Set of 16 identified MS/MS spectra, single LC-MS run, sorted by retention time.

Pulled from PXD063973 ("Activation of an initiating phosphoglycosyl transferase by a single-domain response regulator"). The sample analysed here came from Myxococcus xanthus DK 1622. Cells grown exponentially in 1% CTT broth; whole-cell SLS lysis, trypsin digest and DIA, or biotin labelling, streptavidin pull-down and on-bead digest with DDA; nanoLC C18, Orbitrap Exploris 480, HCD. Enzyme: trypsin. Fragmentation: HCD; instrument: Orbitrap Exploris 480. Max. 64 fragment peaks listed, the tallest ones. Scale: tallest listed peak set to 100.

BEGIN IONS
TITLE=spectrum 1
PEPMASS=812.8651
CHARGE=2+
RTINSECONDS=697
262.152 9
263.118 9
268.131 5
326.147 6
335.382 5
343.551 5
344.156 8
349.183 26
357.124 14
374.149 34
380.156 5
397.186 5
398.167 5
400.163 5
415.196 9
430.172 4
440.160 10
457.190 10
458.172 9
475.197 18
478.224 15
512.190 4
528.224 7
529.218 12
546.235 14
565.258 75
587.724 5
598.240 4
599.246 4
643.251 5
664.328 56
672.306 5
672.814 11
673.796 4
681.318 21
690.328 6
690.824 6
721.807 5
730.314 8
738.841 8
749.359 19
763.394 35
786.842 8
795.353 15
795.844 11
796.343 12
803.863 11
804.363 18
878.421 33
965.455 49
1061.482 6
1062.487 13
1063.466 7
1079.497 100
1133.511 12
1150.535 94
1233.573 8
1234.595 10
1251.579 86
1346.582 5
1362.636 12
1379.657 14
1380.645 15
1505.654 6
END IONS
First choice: MNQTANSDVVSESSR
P(correct): 99%
Other possibilities: none found
Precursor mass error: -0.1 ppm
Ion assignments:
262.152	y(2)
326.147	int NQT-H2O
344.156	int NQT
349.183	y(3)
357.124	b(3)-NH3
374.149	b(3)
415.196	int NQTA
457.190	b(4)-H2O
458.172	b(4)-NH3
475.197	b(4)
478.224	y(4)
528.224	b(5)-H2O
546.235	b(5)
565.258	y(5)
643.251	b(6)-NH3
664.328	y(6)
681.318	y(13)-H2O²⁺
690.328	y(13)²⁺
690.824	y(13)²⁺+i
738.841	y(14)-NH3²⁺
763.394	y(7)
803.863	precursor-H2O²⁺
804.363	precursor-H2O²⁺+i
878.421	y(8)
965.455	y(9)
1061.482	y(10)-H2O
1079.497	y(10)
1133.511	y(11)-NH3
1150.535	y(11)
1233.573	y(12)-H2O
1251.579	y(12)
1379.657	y(13)

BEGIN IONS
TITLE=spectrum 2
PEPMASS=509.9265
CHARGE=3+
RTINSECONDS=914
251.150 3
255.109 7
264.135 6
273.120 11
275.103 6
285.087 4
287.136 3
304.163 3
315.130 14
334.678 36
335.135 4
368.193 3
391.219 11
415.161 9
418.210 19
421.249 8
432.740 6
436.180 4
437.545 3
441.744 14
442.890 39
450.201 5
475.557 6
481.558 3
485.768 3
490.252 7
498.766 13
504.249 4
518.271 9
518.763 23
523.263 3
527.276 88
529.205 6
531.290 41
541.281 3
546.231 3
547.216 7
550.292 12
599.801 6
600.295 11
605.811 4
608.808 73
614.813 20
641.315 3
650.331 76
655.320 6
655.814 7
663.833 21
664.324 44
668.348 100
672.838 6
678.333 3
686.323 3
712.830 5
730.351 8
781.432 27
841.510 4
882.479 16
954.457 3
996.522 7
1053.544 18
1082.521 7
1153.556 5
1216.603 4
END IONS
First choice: DLAEEEPREIQAK
P(correct): 90%
Other possibilities: none found
Precursor mass error: +0.0 ppm
Ion assignments:
421.249	y(7)²⁺
485.768	y(8)²⁺
504.249	precursor-NH3³⁺
541.281	y(9)-H2O²⁺
550.292	y(9)²⁺
605.811	y(10)-H2O²⁺
614.813	y(10)²⁺
650.331	y(11)²⁺
655.814	b(11)²⁺

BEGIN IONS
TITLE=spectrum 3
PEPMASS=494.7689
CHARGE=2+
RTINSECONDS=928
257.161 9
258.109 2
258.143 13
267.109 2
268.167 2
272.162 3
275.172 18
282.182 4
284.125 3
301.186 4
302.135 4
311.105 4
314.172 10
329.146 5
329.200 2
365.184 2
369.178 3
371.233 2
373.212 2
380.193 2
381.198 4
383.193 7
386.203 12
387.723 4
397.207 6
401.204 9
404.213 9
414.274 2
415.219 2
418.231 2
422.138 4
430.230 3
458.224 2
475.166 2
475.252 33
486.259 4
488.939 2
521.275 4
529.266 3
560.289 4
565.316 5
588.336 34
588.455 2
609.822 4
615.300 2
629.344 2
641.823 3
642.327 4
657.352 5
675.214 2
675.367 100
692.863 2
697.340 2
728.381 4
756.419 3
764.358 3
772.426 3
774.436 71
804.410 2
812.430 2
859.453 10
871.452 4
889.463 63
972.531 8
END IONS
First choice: VDVSLAEQK
P(correct): 99%
Other possibilities: none found
Precursor mass error: -0.4 ppm
Ion assignments:
257.161	y(2)-H2O
258.109	int EQ
258.143	y(2)-NH3
272.162	int SLA
275.172	y(2)
284.125	int DVS-H2O
302.135	int DVS
314.172	b(3)
329.146	int AEQ
371.233	int VSLA
373.212	a(4)
383.193	b(4)-H2O
386.203	y(3)-H2O
387.723	y(7)²⁺
401.204	b(4)
404.213	y(3)
415.219	int DVSL
458.224	y(4)-NH3
475.252	y(4)
486.259	precursor-NH3²⁺
588.336	y(5)
657.352	y(6)-H2O
675.367	y(6)
756.419	y(7)-H2O
774.436	y(7)
871.452	y(8)-H2O
889.463	y(8)
Probably co-isolated: AQYM[+15.9949]ISDDKIGPK, charge 3, m/z 494.58; its peaks: y(3) 301.186, y(4) 414.274, y(7) 772.426, y(8) 859.453

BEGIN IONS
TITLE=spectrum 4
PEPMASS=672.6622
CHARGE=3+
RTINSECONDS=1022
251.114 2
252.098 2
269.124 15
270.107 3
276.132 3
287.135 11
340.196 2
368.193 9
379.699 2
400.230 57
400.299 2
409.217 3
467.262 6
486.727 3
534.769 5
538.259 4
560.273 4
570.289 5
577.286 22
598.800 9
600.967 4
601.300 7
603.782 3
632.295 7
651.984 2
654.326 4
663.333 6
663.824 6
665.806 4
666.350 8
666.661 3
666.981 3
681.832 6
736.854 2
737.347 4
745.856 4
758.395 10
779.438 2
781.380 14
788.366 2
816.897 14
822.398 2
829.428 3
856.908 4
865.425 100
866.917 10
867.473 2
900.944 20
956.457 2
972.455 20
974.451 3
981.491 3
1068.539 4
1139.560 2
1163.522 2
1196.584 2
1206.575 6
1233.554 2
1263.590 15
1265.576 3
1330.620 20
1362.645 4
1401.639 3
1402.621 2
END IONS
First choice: NTAPAAQVGPHPSWSDPQR
P(correct): 99%
Other possibilities: none found
Precursor mass error: +1.9 ppm
Ion assignments:
269.124	b(3)-H2O
270.107	b(3)-NH3
287.135	b(3)
368.193	int PAAQ
400.230	y(3)
467.262	int PAAQV
486.727	y(8)²⁺
577.286	y(16)³⁺
600.967	y(17)³⁺
601.300	y(17)³⁺+i
603.782	y(10)²⁺
632.295	y(11)²⁺
654.326	b(7)
666.661	precursor-H2O³⁺
666.981	precursor-NH3³⁺
681.832	y(12)²⁺
736.854	y(13)-H2O²⁺
737.347	y(13)-NH3²⁺
745.856	y(13)²⁺
781.380	y(14)²⁺
788.366	y(6)
816.897	y(15)²⁺
856.908	y(16)-NH3²⁺
865.425	y(16)²⁺
900.944	y(17)²⁺
972.455	y(8)
1206.575	y(10)
1263.590	y(11)
1362.645	y(12)

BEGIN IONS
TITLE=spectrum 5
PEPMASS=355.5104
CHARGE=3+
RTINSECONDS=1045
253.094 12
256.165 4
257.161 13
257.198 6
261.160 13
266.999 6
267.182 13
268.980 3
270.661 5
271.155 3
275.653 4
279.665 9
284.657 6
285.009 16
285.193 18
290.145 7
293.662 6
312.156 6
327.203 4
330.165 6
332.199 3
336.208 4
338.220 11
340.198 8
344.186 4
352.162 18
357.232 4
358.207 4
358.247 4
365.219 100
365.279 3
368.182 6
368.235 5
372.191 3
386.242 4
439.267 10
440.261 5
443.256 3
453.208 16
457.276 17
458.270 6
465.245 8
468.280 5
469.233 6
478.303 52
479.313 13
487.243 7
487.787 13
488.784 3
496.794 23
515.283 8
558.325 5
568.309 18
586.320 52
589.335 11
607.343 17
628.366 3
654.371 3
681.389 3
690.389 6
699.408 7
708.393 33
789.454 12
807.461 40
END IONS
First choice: DHVIFYDR
P(correct): 90%
Other possibilities: none found
Precursor mass error: +0.6 ppm
Ion assignments:
253.094	b(2)
290.145	y(2)
352.162	b(3)
453.208	y(3)
465.245	b(4)
Probably co-isolated: AGKVTELFAK, charge 3, m/z 355.21; its peaks: b(3) 257.161, y(3) 365.219, b(5) 457.276, y(4) 478.303, b(6) 586.320, y(5) 607.343, b(7) 699.408, y(6) 708.393, y(7) 807.461

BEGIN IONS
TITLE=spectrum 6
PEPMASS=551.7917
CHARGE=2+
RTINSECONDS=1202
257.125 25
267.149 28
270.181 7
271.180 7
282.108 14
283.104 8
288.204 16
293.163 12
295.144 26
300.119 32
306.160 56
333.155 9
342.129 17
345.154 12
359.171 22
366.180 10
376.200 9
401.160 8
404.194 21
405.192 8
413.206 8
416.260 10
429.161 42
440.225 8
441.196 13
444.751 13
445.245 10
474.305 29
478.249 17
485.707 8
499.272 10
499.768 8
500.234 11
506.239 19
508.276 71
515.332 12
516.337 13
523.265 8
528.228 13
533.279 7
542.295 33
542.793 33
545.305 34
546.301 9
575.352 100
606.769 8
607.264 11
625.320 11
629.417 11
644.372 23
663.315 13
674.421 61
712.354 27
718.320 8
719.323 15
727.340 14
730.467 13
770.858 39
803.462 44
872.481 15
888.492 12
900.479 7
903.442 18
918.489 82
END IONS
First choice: SPDEVTSVLR
P(correct): 99%
Other possibilities: none found
Precursor mass error: +2.0 ppm
Ion assignments:
271.180	y(2)-NH3
282.108	b(3)-H2O
288.204	y(2)
300.119	b(3)
342.129	int PDE
429.161	b(4)
441.196	int PDEV
474.305	y(4)
499.272	y(9)-H2O²⁺
500.234	a(5)
508.276	y(9)²⁺
528.228	b(5)
575.352	y(5)
674.421	y(6)
803.462	y(7)
900.479	y(8)-H2O
918.489	y(8)

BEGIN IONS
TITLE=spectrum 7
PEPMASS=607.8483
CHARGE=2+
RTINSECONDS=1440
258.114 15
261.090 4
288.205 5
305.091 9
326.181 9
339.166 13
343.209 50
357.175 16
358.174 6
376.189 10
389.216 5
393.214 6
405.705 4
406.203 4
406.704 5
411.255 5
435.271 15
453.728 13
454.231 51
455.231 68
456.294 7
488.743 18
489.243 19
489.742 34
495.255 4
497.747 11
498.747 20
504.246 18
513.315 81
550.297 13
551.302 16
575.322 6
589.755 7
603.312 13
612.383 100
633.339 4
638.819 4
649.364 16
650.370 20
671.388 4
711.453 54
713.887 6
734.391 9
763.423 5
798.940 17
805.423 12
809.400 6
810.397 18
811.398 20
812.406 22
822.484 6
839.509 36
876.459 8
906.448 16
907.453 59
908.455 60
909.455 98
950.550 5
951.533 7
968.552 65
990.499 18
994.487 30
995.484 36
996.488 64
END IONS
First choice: FVEQVVGIPAR
P(correct): 99%
Other possibilities: none found
Precursor mass error: +0.1 ppm
Ion assignments:
326.181	y(3)-NH3
339.166	int VEQ-H2O
343.209	y(3)
357.175	int VEQ
358.174	b(3)-H2O
376.189	b(3)
456.294	y(4)
504.246	b(4)
513.315	y(5)
575.322	a(5)
603.312	b(5)
612.383	y(6)
711.453	y(7)
822.484	y(8)-NH3
839.509	y(8)
950.550	y(9)-H2O
951.533	b(9)-H2O
968.552	y(9)

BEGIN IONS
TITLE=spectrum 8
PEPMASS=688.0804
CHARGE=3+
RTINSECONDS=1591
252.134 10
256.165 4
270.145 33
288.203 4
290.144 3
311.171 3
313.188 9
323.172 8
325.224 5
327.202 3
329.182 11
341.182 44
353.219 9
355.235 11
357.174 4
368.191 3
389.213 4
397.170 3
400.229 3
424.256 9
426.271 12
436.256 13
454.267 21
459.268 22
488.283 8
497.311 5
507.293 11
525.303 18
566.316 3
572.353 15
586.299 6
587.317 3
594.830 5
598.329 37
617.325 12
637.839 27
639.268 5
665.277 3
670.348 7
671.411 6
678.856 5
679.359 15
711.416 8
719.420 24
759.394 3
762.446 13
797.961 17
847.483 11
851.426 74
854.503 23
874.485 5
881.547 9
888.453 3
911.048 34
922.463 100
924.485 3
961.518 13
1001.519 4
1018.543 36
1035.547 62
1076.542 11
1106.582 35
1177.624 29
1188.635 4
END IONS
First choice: LQLLASAAGDIKPIPEKLGK
P(correct): 90%
Other possibilities: none found
Precursor mass error: -0.2 ppm
Ion assignments:
327.202	y(6)-H2O²⁺
355.235	b(3)
671.411	y(6)
762.446	y(15)²⁺
797.961	y(16)²⁺
854.503	y(17)²⁺
881.547	y(8)
911.048	y(18)²⁺
Probably co-isolated: TPAALAYAEVVDR, charge 2, m/z 688.36; its peaks: b(3) 270.145, y(2) 290.144, b(4) 341.182, y(3) 389.213, b(5) 454.267, y(4) 488.283, b(6) 525.303, y(5) 617.325, y(7) 851.426, b(9) 888.453, y(8) 922.463, y(9) 1035.547, y(10) 1106.582, y(11) 1177.624

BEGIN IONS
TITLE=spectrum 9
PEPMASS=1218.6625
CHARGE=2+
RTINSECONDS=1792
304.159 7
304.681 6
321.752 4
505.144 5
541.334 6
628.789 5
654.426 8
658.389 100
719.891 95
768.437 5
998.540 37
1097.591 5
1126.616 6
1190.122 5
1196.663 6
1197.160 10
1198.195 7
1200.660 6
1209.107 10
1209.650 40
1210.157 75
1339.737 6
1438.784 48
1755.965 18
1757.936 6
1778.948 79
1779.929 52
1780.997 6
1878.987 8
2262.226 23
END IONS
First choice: ALGSLVLSAADANRVPAGDALAVER
P(correct): 90%
Other possibilities: none found
Precursor mass error: -1.1 ppm
Ion assignments:
304.159	y(2)
541.334	b(6)
654.426	b(7)
658.389	y(6)
719.891	b(15)²⁺
768.437	b(16)²⁺
998.540	b(11)
1097.591	y(11)
1126.616	y(23)²⁺
1209.650	precursor-H2O²⁺
1210.157	precursor-NH3²⁺
1339.737	b(14)
1438.784	b(15)
1778.948	b(19)
1878.987	y(19)-NH3
2262.226	b(24)

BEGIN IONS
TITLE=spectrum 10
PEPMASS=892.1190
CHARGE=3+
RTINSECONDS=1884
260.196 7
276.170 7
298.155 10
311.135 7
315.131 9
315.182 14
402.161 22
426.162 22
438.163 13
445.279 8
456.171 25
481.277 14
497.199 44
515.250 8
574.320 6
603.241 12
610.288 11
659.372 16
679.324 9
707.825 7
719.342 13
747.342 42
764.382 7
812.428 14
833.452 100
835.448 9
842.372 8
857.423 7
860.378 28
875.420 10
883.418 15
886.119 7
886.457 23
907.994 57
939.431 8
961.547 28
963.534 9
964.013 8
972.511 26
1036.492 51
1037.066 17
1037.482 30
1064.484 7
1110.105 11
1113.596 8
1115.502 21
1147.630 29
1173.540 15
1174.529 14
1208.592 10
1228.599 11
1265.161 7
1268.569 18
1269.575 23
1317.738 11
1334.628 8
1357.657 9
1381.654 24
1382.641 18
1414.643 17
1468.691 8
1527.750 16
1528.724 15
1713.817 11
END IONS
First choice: [-17.0265]-QESQFKEPSALEGLWKPYQGGALK
P(correct): 99%
Other possibilities: none found
Precursor mass error: -3.2 ppm
Ion assignments:
260.196	y(2)
276.170	int FK
315.182	int WK
438.163	b(4)-H2O
445.279	y(5)
456.171	b(4)
481.277	y(9)²⁺
574.320	y(10)²⁺
603.241	b(5)
659.372	y(12)²⁺
679.324	b(12)²⁺
707.825	b(13)²⁺
764.382	b(14)²⁺
833.452	y(8)
842.372	b(7)-H2O
857.423	b(15)²⁺
860.378	b(7)
886.119	precursor-H2O³⁺
886.457	precursor-NH3³⁺
907.994	y(17)²⁺
939.431	b(8)-H2O
961.547	y(9)
964.013	y(18)-NH3²⁺
972.511	y(18)²⁺
1110.105	y(20)²⁺
1115.502	b(10)
1147.630	y(10)
1228.599	b(11)
1317.738	y(12)
1414.643	b(13)
1527.750	b(14)
1713.817	b(15)

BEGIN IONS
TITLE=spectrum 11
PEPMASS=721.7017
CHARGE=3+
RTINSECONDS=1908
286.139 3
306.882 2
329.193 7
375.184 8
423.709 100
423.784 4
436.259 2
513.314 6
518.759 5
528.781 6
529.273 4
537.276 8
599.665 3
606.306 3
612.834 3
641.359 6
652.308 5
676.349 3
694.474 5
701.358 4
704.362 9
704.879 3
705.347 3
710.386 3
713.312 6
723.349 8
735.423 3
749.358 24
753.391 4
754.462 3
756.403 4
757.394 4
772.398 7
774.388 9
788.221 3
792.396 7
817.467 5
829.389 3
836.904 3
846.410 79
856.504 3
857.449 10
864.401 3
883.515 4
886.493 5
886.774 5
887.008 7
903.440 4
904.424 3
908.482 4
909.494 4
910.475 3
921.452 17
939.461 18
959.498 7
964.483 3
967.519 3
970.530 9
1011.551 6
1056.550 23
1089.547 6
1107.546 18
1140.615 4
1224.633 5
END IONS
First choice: AGTGTQYLFPAPLPPDQYAR
P(correct): 90%
Other possibilities: none found
Precursor mass error: +1.7 ppm
Ion assignments:
375.184	y(6)²⁺
423.709	y(7)²⁺
528.781	y(9)²⁺
537.276	y(4)
612.834	y(11)²⁺
652.308	y(5)
749.358	y(6)
774.388	b(8)-H2O
792.396	b(8)
829.389	y(7)-NH3
846.410	y(7)
921.452	b(9)-H2O
939.461	b(9)
959.498	y(8)
1056.550	y(9)
1089.547	b(11)-H2O
1107.546	b(11)
1224.633	y(11)

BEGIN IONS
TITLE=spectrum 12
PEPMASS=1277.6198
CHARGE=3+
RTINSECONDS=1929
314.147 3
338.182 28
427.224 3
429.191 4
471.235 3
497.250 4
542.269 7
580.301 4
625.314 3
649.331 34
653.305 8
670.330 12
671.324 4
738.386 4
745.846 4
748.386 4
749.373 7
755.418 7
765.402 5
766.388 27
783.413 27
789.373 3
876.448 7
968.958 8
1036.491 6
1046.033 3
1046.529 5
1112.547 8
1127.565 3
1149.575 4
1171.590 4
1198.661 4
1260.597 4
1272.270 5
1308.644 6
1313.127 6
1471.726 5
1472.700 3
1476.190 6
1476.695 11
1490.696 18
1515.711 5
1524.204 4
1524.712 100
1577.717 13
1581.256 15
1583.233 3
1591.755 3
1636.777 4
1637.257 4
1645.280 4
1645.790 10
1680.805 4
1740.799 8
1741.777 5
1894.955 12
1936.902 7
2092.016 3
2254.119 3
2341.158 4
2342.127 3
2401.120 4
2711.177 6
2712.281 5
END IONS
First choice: LGWNAQLPPTERPAYAEPVYSPDELC[+57.0215]GAVPVDYR
P(correct): 90%
Other possibilities: none found
Precursor mass error: -0.9 ppm
Ion assignments:
314.147	int NAQ
338.182	y(2)
471.235	b(4)
542.269	b(5)
649.331	y(5)
653.305	b(6)-NH3
670.330	b(6)
745.846	y(13)²⁺
748.386	y(6)
755.418	a(7)
765.402	b(7)-H2O
766.388	b(7)-NH3
783.413	b(7)
789.373	y(14)²⁺
876.448	y(8)
968.958	y(17)²⁺
1036.491	y(9)
1046.033	b(19)²⁺
1046.529	b(19)²⁺+i
1127.565	b(20)²⁺
1149.575	y(10)
1260.597	y(11)-H2O
1472.700	y(13)-H2O
1476.190	y(26)²⁺
1476.695	y(26)²⁺+i
1490.696	y(13)
1515.711	y(27)-H2O²⁺
1524.712	y(27)²⁺
1577.717	y(14)
1581.256	y(28)²⁺
1583.233	b(29)-NH3²⁺
1591.755	b(29)²⁺
1636.777	y(29)-NH3²⁺
1645.280	y(29)²⁺
1645.790	y(29)²⁺+i
1680.805	y(30)²⁺
1740.799	y(15)
1894.955	b(17)
1936.902	y(17)
2254.119	b(20)
2341.158	b(21)

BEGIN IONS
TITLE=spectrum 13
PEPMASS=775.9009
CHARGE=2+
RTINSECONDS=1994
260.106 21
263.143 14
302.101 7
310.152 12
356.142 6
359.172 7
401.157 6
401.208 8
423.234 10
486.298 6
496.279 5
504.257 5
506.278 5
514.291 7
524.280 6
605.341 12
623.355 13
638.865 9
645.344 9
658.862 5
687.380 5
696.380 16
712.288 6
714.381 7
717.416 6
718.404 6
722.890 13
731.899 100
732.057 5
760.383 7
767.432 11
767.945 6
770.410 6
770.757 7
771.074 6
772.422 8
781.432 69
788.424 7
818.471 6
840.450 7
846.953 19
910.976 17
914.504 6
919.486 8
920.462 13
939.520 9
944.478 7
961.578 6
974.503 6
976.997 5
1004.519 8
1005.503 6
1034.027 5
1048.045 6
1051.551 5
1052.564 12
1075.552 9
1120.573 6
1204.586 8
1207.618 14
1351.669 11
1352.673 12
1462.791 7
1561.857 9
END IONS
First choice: AKFEAMIDDLIER
P(correct): 90%
Other possibilities: none found
Precursor mass error: +4.0 ppm
Ion assignments:
645.344	y(5)
760.383	y(6)
1004.519	y(8)
1075.552	y(9)
1204.586	y(10)
1351.669	y(11)
1352.673	y(11)+i

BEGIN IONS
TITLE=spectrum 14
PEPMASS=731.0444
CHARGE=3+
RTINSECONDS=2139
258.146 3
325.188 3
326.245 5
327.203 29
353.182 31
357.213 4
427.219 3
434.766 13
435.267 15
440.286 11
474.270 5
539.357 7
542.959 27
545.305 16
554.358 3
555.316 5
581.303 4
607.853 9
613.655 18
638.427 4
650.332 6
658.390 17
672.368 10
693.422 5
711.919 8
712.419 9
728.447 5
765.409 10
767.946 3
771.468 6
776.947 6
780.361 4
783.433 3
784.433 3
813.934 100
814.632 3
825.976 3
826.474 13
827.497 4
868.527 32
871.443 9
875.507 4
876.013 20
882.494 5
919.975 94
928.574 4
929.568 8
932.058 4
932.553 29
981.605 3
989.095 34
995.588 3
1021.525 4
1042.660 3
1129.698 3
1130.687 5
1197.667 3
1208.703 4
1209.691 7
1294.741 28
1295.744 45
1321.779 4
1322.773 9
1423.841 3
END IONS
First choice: [-17.0265]-QLQPDPWETLSERLPVGSR
P(correct): 90%
Other possibilities: none found
Precursor mass error: +2.0 ppm
Ion assignments:
258.146	y(5)²⁺
325.188	a(3)
353.182	b(3)
607.853	y(11)²⁺
613.655	y(16)³⁺
672.368	y(12)²⁺
765.409	y(13)²⁺
813.934	y(14)²⁺
871.443	y(15)²⁺
919.975	y(16)²⁺
1197.667	y(11)-NH3
Probably co-isolated: NVILVVEKPSELPLIAEVAR, charge 3, m/z 730.44; its peaks: b(3) 327.203, b(4) 440.286, y(4) 474.270, b(5) 539.357, y(5) 545.305, b(6) 638.427, y(6) 658.390, y(7) 771.468, y(8) 868.527, y(9) 981.605, y(12) 1294.741, b(12) 1321.779

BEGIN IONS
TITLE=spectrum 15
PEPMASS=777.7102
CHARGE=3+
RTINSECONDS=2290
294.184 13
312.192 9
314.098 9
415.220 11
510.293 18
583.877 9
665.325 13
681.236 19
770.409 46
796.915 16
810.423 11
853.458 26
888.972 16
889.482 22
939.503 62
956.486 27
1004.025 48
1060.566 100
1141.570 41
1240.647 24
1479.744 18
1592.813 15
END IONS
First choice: DESADYPITVVGQWPYYLSK
P(correct): 90%
Other possibilities: none found
Precursor mass error: -0.8 ppm
Ion assignments:
294.184	int PIT-H2O
312.192	int PIT
314.098	b(3)-H2O
510.293	y(4)
681.236	b(6)
770.409	y(6)
956.486	y(7)
1141.570	y(9)
1240.647	y(10)

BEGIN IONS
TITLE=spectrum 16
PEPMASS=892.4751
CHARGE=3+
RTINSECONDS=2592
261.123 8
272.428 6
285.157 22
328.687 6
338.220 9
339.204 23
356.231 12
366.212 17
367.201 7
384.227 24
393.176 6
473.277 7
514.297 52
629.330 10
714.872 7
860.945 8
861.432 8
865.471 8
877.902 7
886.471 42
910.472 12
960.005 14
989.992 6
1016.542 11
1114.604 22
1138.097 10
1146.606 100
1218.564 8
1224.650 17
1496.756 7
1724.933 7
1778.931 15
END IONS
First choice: QVGVPYIVVFLNKVDM[+15.9949]LDDPELR
P(correct): 90%
Other possibilities: none found
Precursor mass error: -0.2 ppm
Ion assignments:
261.123	int PY
285.157	b(3)
356.231	a(4)
366.212	b(4)-H2O
367.201	b(4)-NH3
384.227	b(4)
473.277	int VPYI
514.297	y(4)
629.330	y(5)
860.945	y(14)²⁺
886.471	precursor-H2O³⁺
910.472	y(15)²⁺
960.005	y(16)²⁺
1016.542	y(17)²⁺
1114.604	y(19)-CH4SO²⁺
1138.097	y(19)-NH3²⁺
1146.606	y(19)²⁺
1218.564	y(10)
1224.650	y(21)²⁺